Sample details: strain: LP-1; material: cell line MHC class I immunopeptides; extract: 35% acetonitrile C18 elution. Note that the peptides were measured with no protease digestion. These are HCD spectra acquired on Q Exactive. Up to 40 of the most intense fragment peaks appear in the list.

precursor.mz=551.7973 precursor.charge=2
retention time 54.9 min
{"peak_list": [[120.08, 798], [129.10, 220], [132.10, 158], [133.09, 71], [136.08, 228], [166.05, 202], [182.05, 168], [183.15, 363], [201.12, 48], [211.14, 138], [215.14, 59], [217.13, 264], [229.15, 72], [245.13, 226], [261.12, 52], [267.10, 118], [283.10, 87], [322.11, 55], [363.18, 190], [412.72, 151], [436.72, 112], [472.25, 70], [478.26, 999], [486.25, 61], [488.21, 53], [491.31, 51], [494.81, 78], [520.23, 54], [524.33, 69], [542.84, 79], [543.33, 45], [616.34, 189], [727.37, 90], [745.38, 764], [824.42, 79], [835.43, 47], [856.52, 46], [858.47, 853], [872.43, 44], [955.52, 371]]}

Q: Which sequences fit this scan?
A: FPIENRDVL - near certain, 99%

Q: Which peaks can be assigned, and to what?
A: 478.26 = y8^2+, 858.47 = y7, 120.08 = imm(F), 745.38 = y6, 955.52 = y8, 183.15 = internal PI-CO, 217.13 = a2, 245.13 = b2, 616.34 = y5, 132.10 = y1, 211.14 = internal PI, 436.72 = b7^2+, 727.37 = y6-H2O, 486.25 = b8^2+, 872.43 = b7